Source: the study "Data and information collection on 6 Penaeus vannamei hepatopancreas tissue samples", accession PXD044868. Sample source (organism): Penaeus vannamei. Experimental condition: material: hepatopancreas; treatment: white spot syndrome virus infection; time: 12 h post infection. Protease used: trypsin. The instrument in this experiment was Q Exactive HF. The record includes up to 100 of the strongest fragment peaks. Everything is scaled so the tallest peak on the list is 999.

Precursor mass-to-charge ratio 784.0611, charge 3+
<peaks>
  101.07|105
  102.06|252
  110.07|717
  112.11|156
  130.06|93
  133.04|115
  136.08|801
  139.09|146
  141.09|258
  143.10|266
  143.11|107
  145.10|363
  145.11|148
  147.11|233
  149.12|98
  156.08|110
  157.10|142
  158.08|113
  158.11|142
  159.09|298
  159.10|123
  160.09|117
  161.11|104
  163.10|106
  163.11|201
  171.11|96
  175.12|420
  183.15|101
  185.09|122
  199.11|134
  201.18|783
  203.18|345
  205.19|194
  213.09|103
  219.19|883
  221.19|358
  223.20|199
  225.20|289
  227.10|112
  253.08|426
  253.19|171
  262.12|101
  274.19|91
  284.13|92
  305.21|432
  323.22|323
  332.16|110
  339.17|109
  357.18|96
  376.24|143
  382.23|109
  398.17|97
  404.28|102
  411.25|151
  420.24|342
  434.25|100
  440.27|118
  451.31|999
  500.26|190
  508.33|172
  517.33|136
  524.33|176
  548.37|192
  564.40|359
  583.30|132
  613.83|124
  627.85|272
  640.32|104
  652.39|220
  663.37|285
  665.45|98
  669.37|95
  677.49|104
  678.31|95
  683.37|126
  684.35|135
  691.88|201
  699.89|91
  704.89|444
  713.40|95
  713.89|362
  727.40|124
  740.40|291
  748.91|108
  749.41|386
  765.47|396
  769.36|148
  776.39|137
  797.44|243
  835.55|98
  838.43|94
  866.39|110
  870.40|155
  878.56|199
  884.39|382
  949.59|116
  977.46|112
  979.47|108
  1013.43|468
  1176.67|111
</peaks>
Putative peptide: [+304.2054]-DYGEDEPSGM[+15.9949]ALLQLHVR (firm, 99%)
Error: +1.6 ppm
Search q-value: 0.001
Measured neutral mass: 2349.161 Da
Order not fixed by the main ion series: P7-M10
Ion assignments:
- 136.08: imm. Y
- 110.07: imm. H
- 1013.43: b6+
- 175.12: y1+
- 765.47: y6+
- 884.39: b5+
- 420.24: b1+
- 102.06: imm. E
- 652.39: y5+
- 878.56: y7+
- 524.33: y4+
- 411.25: y3+
- 769.36: b4+
- 583.30: b2+
- 949.59: y8+
- 866.39: b5-H2O+
- 101.07: imm. Q
- 640.32: b3+
- 669.37: y12++
- 274.19: y2+